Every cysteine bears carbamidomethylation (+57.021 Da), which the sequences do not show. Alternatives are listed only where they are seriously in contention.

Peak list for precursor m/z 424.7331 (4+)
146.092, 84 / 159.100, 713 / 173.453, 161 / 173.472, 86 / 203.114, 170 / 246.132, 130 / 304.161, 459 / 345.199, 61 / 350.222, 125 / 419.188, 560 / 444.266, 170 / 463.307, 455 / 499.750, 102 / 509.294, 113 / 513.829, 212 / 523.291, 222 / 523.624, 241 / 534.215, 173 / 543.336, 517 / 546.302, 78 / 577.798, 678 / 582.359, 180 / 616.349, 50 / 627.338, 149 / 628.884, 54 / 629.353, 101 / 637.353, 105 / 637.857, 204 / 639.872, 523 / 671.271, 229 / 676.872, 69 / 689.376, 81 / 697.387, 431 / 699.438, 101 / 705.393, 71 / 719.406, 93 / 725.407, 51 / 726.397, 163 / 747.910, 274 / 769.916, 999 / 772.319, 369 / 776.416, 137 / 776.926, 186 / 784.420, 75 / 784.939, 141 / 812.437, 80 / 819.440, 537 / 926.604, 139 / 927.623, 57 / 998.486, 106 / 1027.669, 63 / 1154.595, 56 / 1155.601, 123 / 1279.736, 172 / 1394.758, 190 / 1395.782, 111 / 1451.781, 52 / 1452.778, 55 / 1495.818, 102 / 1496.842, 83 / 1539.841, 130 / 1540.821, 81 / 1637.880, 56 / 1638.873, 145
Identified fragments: z1 +R at 159.10, z2 +S at 246.13, z3 +V at 345.20, z4 +V at 444.27, z5 +V at 543.34, z6 +R at 699.44, z6(2+) at 350.22, z8(2+) +LI at 463.31, z9(2+) +T at 513.83, z10(2+) +H at 582.36, z11(2+) +D at 639.87, z12(2+) +D at 697.39, z13(2+) +T at 747.91, z14(2+) +G at 776.42, c2 +GA at 146.09, c3 +G at 203.11, c4 +T at 304.16, c5 +D at 419.19, c6 +D at 534.22, c7 +H at 671.27, c8 +T at 772.32, c10 +LI at 998.49, c10(2+) at 499.75, c11 +R at 1154.60, c11(2+) at 577.80, c12(2+) +V at 627.34, c13(2+) +V at 676.87, c14 +V at 1451.78, c14(2+) at 726.40, c15(2+) +S at 769.92, z13+H at 1495.82, c14 M+1 at 1452.78
Potential peptides: {"GAGTDDHTLIRVVVSR": 0.99}
Chemical formula: C71H122N24O24
Monoisotopic mass: 1694.9064 Da
Mass error: -1.8 ppm
Bond coverage: 13 of 15
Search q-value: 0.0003
Protein match: Annexin A5 (Anxa5, P48036)
Protein positions: 259-274
Protein's organism: Mus musculus
Neutral mass: 1694.903 Da

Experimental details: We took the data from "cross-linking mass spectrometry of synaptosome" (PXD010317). organism=Mus musculus. Recorded for this sample: run type: fraction series; strain: C57BL/6; material: hippocampus; extract: synaptosome fraction; treatment: DSSO cross-linking; fraction: SCX fraction 17. Digestion: trypsin. Instrument used: LTQ Orbitrap Elite. Fragmentation used: ETD.